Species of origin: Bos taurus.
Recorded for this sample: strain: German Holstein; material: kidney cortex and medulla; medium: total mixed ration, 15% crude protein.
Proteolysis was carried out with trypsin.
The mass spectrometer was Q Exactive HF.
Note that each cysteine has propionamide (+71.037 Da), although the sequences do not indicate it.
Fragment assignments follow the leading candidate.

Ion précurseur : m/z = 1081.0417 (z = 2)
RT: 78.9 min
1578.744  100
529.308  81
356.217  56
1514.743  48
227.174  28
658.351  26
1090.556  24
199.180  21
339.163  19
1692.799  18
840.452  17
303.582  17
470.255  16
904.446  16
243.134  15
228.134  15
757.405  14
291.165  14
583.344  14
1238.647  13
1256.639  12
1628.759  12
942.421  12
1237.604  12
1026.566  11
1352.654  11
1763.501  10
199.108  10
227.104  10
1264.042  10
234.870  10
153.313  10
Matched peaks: 199.108 -> internal PE-CO, 199.180 -> a2, 227.104 -> internal PE, 227.174 -> b2, 228.134 -> internal LN, 243.134 -> internal LE, 356.217 -> b3, 529.308 -> y5, 583.344 -> b5, 658.351 -> y6, 840.452 -> y8-CH4SO, 904.446 -> y8, 1090.556 -> y10, 1352.654 -> y12, 1514.743 -> y14-CH4SO, 1578.744 -> y14, 1692.799 -> y15
Matches: {"ILELNPEDFSVM[+15.9949]VEPGVTR": "very high"}
Chemical formula: C95H153N23O32S
Calculated mass: 2160.0773 Da
Intensity explained: 73%
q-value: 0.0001
Neutral mass: 2160.069 Da